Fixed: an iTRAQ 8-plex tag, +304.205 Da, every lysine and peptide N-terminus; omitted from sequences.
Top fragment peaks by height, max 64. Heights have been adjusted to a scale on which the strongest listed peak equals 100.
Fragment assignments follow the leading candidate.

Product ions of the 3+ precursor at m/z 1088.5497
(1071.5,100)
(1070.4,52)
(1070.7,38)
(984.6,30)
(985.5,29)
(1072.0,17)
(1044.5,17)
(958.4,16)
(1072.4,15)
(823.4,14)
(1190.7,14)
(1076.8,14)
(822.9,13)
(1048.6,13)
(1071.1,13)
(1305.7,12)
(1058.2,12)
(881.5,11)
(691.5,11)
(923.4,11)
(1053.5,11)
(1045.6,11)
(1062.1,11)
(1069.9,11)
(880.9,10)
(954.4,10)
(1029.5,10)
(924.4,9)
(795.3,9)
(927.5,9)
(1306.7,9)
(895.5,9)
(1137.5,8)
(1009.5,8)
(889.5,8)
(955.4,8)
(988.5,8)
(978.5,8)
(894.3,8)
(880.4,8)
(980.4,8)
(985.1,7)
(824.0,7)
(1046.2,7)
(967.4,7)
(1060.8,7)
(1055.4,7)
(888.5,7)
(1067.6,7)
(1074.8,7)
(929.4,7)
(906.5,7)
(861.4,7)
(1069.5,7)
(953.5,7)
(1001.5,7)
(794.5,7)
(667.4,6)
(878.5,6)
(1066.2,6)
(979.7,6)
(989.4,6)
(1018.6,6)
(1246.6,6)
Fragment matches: 1190.7: y8, 822.9: y12^2, 1305.7: y9, 881.5: y5, 880.9: y13^2, 1306.7: y9+i, 1009.5: y15^2, 978.5: y6, 1018.6: b7, 1246.6: b9
Proposed peptides:
- VWGNVGTVEWADPIEDPDPEVMAK isolated at M+1, probability 65%
Observed mass: 3262.627 Da (M+1 peak)

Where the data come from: This sample is of Rattus norvegicus origin. Recorded for this sample: strain: Sprague Dawley; material: primary neonatal cardiomyocytes; treatment: anti-Flag immunoprecipitation; medium: DMEM/F12 with 10% fetal bovine serum; mixed conditions: 3 Flag-MEF2A transfected and 3 non-transfected control IPs. The peptides come from proteins digested with trypsin. Fragmentation by CID; spectra measured on Orbitrap Fusion. Fragments were measured at unit resolution, so match them within 0.5 m/z.